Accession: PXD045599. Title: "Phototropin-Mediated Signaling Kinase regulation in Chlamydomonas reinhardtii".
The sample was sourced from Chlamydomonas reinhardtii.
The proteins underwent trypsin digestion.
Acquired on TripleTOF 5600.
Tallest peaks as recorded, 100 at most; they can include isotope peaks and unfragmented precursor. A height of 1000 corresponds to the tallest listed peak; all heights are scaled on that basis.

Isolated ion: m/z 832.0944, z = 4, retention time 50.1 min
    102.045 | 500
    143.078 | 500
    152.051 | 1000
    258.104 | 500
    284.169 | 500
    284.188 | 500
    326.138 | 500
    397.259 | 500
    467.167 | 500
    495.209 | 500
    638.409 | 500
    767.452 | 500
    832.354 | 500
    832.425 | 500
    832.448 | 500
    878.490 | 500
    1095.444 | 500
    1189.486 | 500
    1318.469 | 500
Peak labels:
y2 +HK 284.169
y3 +L 397.259
y6 +GLA 638.409
y7 +E 767.452
b12 1318.469
y8-H2O 878.490
Likeliest peptide: AAEDRDDDEDGEDEES[+79.9663]GKEDAAEEGLALHK
How sure: 0.60